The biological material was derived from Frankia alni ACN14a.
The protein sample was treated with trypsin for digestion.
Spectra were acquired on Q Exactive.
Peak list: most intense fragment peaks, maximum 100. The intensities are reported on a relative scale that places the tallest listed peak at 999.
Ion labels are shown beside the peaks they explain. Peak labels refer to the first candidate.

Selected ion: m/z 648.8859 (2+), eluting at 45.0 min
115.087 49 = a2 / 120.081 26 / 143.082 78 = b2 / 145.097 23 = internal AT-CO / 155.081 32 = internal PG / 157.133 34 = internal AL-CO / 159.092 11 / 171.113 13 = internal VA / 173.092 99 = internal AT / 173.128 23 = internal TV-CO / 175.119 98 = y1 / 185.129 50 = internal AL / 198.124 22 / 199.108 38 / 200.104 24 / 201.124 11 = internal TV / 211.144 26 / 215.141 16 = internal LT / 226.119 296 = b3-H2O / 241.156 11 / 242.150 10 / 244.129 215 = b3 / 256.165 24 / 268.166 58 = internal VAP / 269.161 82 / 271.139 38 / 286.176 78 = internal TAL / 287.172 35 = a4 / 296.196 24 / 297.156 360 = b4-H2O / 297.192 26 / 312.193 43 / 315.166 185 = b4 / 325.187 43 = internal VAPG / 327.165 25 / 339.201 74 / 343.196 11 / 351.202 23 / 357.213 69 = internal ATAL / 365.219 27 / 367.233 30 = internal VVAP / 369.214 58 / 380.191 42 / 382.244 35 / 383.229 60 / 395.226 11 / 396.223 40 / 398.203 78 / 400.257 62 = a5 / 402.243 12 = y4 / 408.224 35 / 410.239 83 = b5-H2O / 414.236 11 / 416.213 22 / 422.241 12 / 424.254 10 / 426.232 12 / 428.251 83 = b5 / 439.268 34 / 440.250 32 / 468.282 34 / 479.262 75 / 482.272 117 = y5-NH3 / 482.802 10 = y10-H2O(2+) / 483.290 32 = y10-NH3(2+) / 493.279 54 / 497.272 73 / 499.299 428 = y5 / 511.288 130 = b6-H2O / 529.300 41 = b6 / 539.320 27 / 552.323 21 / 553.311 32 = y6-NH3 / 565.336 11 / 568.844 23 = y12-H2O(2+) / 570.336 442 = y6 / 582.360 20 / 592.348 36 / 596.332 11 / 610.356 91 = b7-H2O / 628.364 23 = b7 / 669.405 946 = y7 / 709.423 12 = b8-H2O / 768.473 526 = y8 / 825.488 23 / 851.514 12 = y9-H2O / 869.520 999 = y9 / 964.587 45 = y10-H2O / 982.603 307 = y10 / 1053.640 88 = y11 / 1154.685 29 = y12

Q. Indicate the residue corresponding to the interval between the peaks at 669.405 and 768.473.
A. The gap amounts to 99.068; the matching residue is valine (V) at residue mass 99.068.

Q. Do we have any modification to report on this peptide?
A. No reportable modification.

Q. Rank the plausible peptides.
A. AATALTVVAPGGLR
Estimated confidence: 99%